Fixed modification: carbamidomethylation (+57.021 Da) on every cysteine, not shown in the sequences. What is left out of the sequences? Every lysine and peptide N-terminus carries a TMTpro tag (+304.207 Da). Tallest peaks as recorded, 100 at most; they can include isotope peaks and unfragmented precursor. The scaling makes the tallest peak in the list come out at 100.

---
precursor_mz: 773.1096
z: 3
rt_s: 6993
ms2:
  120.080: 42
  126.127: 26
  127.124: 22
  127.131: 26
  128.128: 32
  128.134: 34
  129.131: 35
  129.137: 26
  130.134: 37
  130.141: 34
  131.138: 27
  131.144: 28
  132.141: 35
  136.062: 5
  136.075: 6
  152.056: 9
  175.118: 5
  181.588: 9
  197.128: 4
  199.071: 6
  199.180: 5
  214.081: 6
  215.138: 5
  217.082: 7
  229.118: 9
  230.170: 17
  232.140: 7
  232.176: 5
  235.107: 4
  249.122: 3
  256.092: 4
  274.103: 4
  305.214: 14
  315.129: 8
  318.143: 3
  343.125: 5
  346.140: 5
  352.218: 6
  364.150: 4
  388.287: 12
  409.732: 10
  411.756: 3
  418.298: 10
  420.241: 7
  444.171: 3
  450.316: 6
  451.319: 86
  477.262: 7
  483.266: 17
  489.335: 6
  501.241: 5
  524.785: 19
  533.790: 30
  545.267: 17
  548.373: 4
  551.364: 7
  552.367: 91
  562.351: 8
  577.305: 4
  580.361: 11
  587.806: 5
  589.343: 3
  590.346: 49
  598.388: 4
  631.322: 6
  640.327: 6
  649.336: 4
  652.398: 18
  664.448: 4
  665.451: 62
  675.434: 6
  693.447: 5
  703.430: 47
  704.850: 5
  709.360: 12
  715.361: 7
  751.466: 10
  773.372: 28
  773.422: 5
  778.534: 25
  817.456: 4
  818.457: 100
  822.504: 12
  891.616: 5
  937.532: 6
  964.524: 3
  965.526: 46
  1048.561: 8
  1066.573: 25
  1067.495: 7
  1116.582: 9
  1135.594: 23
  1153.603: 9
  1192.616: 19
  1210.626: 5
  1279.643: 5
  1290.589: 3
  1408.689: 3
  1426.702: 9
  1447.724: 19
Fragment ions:
- immonium F, 120.080
- reporter ion, 126.127
- reporter ion, 127.124
- reporter ion, 127.131
- reporter ion, 128.128
- reporter ion, 128.134
- reporter ion, 129.131
- reporter ion, 129.137
- reporter ion, 130.134
- reporter ion, 130.141
- reporter ion, 131.138
- reporter ion, 131.144
- reporter ion, 132.141
- int IT-H2O, 197.128
- int SE-H2O, 199.071
- int IT, 215.138
- int SE, 217.082
- int ID, 229.118
- int FT, 249.122
- int GSE-H2O, 256.092
- int GSE, 274.103
- tag ion, 305.214
- int DFT-H2O, 346.140
- int DFT, 364.150
- b1, 420.241
- y1, 451.319
- b2, 477.262
- y2, 552.367
- a3, 562.351
- b3, 590.346
- y3, 665.451
- a4, 675.434
- b4, 703.430
- y4, 778.534
- b5, 818.457
- y5, 891.616
- a6, 937.532
- b6, 965.526
- b7-H2O, 1048.561
- b7, 1066.573
- b8-H2O, 1135.594
- b8, 1153.603
- b9-H2O, 1192.616
- b9, 1210.626
- b10-H2O, 1279.643
- b11-H2O, 1408.689
- b11, 1426.702
Top hit: DGIIDFTSGSELLITK (confidence 99%)
PTMs: only the fixed ones
Share of listed intensity explained: 72%
Protein match: Unconventional myosin-Ic (Myo1c, Q9WTI7)
Stretches of unproven order: S10-E11

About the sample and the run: The sample was prepared from Mus musculus. Recorded for this sample: material: chondrocytes; extract: phosphopeptide enriched (Fe-NTA); fraction: 07. Digested with trypsin. Data acquired on Orbitrap Fusion Lumos.